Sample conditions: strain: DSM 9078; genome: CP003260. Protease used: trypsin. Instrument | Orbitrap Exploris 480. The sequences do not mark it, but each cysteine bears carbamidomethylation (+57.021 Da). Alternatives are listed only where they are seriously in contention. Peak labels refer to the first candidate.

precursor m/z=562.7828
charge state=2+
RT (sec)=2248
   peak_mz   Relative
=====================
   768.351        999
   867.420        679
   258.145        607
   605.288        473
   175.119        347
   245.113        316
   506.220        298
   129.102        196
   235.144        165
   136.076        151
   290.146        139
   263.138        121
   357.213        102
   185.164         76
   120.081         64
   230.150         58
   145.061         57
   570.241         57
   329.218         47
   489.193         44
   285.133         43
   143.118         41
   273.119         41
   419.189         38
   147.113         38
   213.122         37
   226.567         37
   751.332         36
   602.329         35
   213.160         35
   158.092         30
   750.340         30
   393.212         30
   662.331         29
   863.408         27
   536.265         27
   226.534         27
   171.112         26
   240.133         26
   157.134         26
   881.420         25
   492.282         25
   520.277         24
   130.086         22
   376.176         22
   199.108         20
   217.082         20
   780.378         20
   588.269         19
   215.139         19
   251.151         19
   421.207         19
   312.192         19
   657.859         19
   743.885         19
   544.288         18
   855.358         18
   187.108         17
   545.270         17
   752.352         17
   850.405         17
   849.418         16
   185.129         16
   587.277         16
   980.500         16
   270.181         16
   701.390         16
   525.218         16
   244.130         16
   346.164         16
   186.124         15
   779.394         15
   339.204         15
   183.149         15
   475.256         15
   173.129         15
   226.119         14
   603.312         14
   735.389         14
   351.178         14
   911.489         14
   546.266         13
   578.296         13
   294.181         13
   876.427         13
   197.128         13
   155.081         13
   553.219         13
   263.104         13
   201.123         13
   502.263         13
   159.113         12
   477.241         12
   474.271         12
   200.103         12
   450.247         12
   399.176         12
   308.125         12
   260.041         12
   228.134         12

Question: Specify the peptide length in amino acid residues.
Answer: Its length is 10 residues.

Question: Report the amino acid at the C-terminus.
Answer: R (arginine).

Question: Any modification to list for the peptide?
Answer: No, none to report.

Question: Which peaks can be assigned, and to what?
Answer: 136.076 Y immonium | 143.118 int GI-CO | 145.061 b2 | 158.092 y1-NH3 | 159.113 int VS-CO | 171.112 int GI | 175.119 y1 | 185.164 int IV-CO | 187.108 int VS | 213.160 int IV | 217.082 int SE | 230.150 a3 | 235.144 int VY-CO | 240.133 b3-H2O | 258.145 b3 | 263.138 int VY | 270.181 int GIV | 273.119 y2-NH3 | 290.146 y2 | 329.218 a4 | 339.204 b4-H2O | 357.213 b4 | 419.189 y3 | 489.193 y4-NH3 | 492.282 a5 | 502.263 b5-H2O | 506.220 y4 | 520.277 b5 | 587.277 y5-H2O | 605.288 y5 | 750.340 y6-H2O | 751.332 y6-NH3 | 768.351 y6 | 867.420 y7 | 980.500 y8

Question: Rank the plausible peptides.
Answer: SGIVYVSEDR
How sure: confident

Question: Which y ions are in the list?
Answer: y1, y2, y3, y4, y5, y6, y7 and y8.